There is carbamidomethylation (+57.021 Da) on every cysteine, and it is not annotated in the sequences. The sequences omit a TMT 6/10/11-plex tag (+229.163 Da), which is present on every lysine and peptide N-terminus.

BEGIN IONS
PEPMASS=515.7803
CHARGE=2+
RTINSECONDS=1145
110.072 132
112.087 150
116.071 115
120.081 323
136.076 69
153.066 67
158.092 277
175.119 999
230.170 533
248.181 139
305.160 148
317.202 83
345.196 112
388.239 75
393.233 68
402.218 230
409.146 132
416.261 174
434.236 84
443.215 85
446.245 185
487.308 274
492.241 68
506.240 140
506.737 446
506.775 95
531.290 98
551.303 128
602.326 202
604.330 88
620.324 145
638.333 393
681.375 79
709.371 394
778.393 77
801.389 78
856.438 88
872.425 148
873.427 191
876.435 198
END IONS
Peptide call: YGTSAFR 0.99
PTMs: only the fixed ones; Chemical formula: C44[13C]4H72N11[15N]O13; Bonds covered: 5 of 6; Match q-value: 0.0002; Organism: Oceanidesulfovibrio marinus; Precursor neutral mass: 1029.546 Da
Marked peaks:
- 175.119: y(1)
- 230.170: whole tag
- 709.371: b(5)
- 638.333: b(4)
- 120.081: immonium F
- 158.092: y(1)-NH3
- 112.087: immonium R-NH3
- 305.160: y(2)-NH3
- 620.324: b(4)-H2O
- 551.303: b(3)
- 506.775: p-H2O^2
- 856.438: b(6)
- 681.375: a(5)
- 136.076: immonium Y
- 393.233: b(1)

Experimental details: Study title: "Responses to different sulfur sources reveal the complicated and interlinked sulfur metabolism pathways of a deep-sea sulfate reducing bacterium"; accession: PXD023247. Organism: Oceanidesulfovibrio marinus. Sample conditions: run type: fraction series; strain: CS1; material: cells. enzyme=trypsin. The fragmentation method was HCD, and the measurements were made on Q Exactive Plus.